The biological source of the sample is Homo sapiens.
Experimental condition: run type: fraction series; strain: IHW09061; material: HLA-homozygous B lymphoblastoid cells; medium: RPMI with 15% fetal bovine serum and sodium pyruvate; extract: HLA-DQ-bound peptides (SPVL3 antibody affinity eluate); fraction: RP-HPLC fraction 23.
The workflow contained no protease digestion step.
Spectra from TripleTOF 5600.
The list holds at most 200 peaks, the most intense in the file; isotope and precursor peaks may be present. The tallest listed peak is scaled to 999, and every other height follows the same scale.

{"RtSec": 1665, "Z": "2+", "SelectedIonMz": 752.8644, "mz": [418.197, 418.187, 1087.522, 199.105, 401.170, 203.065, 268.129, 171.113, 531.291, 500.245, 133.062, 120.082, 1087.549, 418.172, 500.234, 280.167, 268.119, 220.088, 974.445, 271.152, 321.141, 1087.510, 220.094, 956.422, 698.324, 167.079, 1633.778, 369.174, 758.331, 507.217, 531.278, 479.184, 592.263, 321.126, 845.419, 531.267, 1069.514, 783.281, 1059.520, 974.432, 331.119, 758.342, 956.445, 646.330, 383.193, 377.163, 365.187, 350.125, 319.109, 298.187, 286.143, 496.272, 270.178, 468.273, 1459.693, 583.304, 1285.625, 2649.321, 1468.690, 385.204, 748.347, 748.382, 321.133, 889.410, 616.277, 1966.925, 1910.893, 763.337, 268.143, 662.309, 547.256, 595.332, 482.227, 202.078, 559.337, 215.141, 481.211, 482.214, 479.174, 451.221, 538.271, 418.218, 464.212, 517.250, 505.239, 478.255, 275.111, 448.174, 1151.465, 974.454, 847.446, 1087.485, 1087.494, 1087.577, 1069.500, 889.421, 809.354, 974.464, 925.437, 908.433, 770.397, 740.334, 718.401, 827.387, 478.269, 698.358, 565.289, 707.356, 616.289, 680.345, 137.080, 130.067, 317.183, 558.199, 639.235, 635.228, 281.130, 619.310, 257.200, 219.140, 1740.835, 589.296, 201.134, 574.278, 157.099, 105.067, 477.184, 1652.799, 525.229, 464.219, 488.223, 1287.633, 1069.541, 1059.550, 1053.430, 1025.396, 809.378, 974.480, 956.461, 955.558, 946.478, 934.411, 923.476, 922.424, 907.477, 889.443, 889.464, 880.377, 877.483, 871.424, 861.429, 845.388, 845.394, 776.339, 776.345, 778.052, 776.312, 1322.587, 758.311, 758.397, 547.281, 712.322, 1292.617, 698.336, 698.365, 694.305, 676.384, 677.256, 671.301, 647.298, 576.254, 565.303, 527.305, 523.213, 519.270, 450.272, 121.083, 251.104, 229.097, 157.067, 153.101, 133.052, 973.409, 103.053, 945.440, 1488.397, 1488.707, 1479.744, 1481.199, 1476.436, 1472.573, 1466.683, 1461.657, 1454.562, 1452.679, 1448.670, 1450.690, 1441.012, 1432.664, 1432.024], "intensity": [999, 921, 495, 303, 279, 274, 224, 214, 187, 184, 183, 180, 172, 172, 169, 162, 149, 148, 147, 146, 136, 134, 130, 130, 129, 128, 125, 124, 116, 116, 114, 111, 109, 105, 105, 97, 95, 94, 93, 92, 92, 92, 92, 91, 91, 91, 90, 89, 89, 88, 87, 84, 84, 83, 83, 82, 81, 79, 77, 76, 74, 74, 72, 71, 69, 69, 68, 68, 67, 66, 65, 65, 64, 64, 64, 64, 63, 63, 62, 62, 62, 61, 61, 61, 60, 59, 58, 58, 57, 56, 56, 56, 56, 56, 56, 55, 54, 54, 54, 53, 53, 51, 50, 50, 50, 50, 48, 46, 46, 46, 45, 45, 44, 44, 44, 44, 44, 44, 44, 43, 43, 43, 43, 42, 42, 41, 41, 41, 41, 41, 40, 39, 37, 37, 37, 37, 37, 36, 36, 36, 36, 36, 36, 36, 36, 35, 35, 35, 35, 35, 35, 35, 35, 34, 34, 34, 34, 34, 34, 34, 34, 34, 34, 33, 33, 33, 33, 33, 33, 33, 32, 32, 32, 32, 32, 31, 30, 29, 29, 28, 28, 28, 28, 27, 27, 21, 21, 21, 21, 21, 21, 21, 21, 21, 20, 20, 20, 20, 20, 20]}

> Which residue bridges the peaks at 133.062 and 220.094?
Gap 87.032: serine (S), residue mass 87.032.

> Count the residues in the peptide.
Residues: 14.

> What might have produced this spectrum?
PTPSISDFEIPTSN
Assignment confidence: firm

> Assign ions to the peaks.
y4 = 418.197; b10 = 1087.522; b2 = 199.105; y4-17 = 401.170; y2-17 = 203.065; a2 = 171.113; y1 = 133.062; Imm-F = 120.082; internal PSISD = 500.234; b9 = 974.445; y3 = 321.141; y2 = 220.094; b7 = 698.324; y5 = 531.278; b8 = 845.419; b10-18 = 1069.514; b9-18 = 956.445; b4 = 383.193; b4-18 = 365.187; b5 = 496.272; b6 = 583.304; b12 = 1285.625; internal SDFE = 479.174; b8-18 = 827.387; b5-18 = 478.269; y8 = 922.424; b6-18 = 565.303

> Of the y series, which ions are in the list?
y1, y2, y3, y4, y5 and y8.

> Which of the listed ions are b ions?
b2, b4, b5, b6, b7, b8, b9, b10 and b12.

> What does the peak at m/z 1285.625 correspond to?
m/z 1285.625, ion b12, the first 12 residues (PTPSISDFEIPT), charge 1+.